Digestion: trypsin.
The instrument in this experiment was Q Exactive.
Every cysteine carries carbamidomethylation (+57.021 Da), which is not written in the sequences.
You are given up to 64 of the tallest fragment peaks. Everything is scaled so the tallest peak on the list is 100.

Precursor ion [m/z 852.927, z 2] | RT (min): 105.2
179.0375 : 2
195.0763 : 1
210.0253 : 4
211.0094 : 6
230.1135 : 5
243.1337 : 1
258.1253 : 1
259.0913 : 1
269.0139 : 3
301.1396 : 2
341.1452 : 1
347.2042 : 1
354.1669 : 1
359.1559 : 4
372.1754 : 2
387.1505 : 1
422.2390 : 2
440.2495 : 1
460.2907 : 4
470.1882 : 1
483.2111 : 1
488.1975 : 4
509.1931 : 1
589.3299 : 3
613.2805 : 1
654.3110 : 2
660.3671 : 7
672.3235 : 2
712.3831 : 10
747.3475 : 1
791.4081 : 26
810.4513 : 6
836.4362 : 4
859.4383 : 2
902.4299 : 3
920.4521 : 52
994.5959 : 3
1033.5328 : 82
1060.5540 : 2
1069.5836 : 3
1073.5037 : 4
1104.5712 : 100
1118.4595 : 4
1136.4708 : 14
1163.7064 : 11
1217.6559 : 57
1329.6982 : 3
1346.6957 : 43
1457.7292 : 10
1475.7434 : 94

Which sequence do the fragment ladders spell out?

The precursor at m/z 852.927 with charge 2+ has a neutral mass of 1703.839 Da.

y ions read from the C-terminal end; the starting point is water plus a proton (19.018):
y? 347.2042: +328.1864 = a gap of unknown composition
y? 460.2907: +113.0865 = L/I
y? 589.3299: +129.0392 = E
y? 660.3671: +71.0372 = A
y? 791.4081: +131.0410 = M
y? 920.4521: +129.0440 = E
y? 1033.5328: +113.0807 = L/I
y? 1104.5712: +71.0384 = A
y? 1217.6559: +113.0847 = L/I
y? 1346.6957: +129.0398 = a mass that would fit E
y? 1475.7434: +129.0477 = E
Whole peptide (MH+) minus the last y ion: 229.10 = possibly Q + T

b series, N-terminal end first, starting from the mass of a proton (1.007):
b2 230.1135: +229.1062 = possibly Q + T
b3 359.1559: +129.0424 = E
b4 488.1975: +129.0416 = a mass that would fit E
b6 672.3235: +184.1260 = possibly A + L/I

Putting the steps together: [gap 229.1062]E[gap 129.0416]LALEMAEL[gap 328.1864]. This is not a full sequence. Leu and Ile weigh the same, so both are written L.

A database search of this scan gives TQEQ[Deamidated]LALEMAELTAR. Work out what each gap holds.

The gap of 229.1062 is TQ, calculated 229.106.
The gap of 129.0416 is Q[Deamidated], calculated 129.043.
The gap of 328.1864 is TAR, calculated 328.186.
Total: 1703.840 Da calculated, 1703.839 Da from the precursor.

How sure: confident, 99%
Identified fragments: y3 = 347.2042, y4 = 460.2907, y5 = 589.3299, y6 = 660.3671, y7 = 791.4081, y8 = 920.4521, y9 = 1033.5328, y10 = 1104.5712, y11 = 1217.6559, y12 = 1346.6957, y13 = 1475.7434, b2 = 230.1135, b3 = 359.1559, b4 = 488.1975, b6 = 672.3235, y13-H2O = 1457.7292, b3-H2O = 341.1452, b4-H2O = 470.1882, b6-H2O = 654.3110, int(Q[Deamidated]L) = 243.1337, int(EQ[Deamidated]) = 259.0913, int(EQ[Deamidated]L-H2O) = 354.1669, int(EQ[Deamidated]L) = 372.1754, int(QEQ[Deamidated]) = 387.1505